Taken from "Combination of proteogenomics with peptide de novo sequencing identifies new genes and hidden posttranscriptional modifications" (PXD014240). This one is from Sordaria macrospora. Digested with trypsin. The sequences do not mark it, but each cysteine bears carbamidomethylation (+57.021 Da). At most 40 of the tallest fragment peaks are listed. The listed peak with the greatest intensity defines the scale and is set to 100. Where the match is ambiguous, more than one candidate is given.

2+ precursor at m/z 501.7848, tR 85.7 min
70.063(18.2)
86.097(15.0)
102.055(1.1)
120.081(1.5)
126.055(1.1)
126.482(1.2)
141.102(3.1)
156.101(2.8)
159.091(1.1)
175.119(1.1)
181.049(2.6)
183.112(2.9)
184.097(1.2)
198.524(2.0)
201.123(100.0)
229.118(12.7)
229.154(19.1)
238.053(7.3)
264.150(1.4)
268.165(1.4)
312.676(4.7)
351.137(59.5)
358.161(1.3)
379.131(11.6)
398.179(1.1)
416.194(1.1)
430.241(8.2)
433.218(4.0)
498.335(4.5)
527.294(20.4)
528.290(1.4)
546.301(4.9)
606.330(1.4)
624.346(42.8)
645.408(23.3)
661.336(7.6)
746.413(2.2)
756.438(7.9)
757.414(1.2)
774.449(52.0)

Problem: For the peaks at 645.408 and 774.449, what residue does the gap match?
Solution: The two peaks differ by 129.041; this matches glutamate (E), residue mass 129.043.

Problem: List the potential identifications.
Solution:
1. DIEFRLPL (prob. 98%)

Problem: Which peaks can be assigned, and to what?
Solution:
y2	229.154
y4	498.335
y5	645.408
y6	774.449
b2	229.118
b3	358.161
b5	661.336
y6-H2O	756.438
y6-NH3	757.414
a2	201.123
EFR internal	433.218
IEFR internal	546.301
P immonium	70.063
L/I immonium	86.097
E immonium	102.055
F immonium	120.081